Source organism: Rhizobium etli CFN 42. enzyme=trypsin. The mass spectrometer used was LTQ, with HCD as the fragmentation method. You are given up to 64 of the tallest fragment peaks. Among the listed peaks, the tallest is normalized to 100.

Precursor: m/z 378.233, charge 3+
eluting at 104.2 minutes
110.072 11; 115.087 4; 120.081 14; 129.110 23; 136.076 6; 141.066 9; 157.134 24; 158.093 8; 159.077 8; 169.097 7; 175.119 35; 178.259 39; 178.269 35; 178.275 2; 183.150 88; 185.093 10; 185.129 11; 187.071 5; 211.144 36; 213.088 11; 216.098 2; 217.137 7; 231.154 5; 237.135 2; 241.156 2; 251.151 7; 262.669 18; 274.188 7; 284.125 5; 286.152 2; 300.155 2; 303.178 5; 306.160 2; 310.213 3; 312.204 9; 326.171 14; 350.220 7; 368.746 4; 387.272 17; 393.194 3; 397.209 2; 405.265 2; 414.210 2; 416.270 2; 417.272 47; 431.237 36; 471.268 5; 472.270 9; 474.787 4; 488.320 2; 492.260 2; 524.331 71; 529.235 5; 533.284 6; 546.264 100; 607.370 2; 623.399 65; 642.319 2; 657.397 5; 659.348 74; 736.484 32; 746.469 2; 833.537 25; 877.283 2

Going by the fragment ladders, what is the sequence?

The precursor sits at m/z 378.233 with charge 3+, so the neutral mass is 1131.677 Da.

Take water plus a proton (19.018) as the start and read the y series from the C-terminus:
y1 175.119: +156.101 = R
y2 274.188: +99.069 = V
y3 387.272: +113.084 = L/I
y4 524.331: +137.059 = H
y5 623.399: +99.068 = V
y6 736.484: +113.085 = L/I
y7 833.537: +97.053 = P
How far from the last y ion to MH+? 299.15 = a gap (could be L/I + W, in either order)

b ladder from the N-terminus, baseline proton = 1.007:
b2 185.129: +184.122 = a gap (could be A + L/I, in either order)
b3 300.155: +115.026 = D
b4 397.209: +97.054 = P

Sequence with mass gaps: {184.122}DPLVHLVR. Each L may be isoleucine.

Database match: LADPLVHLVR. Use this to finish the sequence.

The gap of 184.122 is LA, calculated 184.121.
Calculated mass 1131.676 Da; observed 1131.677 Da.

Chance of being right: 99%
Peaks accounted for:
110.072  immonium H
157.134  a(2)
158.093  y(1)-NH3
175.119  y(1)
185.129  b(2)
262.669  y(4)(2+)
274.188  y(2)
284.125  internal-ADP
300.155  b(3)
310.213  internal-PLV
312.204  y(5)(2+)
326.171  internal-DPL
350.220  internal-LVH
368.746  y(6)(2+)
387.272  y(3)
397.209  b(4)
417.272  y(7)(2+)
474.787  y(8)(2+)
524.331  y(4)
623.399  y(5)
736.484  y(6)
833.537  y(7)